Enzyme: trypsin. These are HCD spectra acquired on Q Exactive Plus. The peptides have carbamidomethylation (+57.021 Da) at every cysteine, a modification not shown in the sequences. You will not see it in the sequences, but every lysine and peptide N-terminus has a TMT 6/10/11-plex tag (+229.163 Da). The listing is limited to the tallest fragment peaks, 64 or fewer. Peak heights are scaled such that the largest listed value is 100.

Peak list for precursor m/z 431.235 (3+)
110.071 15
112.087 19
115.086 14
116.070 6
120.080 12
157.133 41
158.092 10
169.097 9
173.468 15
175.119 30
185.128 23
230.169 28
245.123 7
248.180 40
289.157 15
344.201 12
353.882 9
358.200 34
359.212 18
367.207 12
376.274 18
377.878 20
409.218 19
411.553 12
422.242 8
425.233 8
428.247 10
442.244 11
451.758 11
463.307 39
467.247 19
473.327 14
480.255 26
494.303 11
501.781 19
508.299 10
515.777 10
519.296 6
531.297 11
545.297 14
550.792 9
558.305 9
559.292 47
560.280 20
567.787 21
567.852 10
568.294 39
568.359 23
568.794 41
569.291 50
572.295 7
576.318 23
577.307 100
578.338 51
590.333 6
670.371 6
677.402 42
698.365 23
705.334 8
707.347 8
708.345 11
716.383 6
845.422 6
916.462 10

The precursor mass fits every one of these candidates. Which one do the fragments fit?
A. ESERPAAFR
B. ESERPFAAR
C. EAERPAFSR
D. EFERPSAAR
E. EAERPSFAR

Best fit: C

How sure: 99%
Interpreted peaks:
y1 +R: 175.119
y3 +FS: 409.218
y4 +A: 480.255
y5 +P: 577.307
y5++: 289.157
y6++ +R: 367.207
y8++ +AE: 467.247
b1 +E: 359.212
b3 +AE: 559.292
b4++ +R: 358.200
b6++ +PA: 442.244
b7++ +F: 515.777
y1-NH3: 158.092
y2-NH3: 245.123
y5-NH3: 560.280
y6-NH3: 716.383
y7-NH3: 845.422
y8-NH3: 916.462
b4-NH3: 698.365
a3: 531.297
p-H2O+++: 425.233
imm R-NH3: 112.087
imm F: 120.080
tag ion: 230.169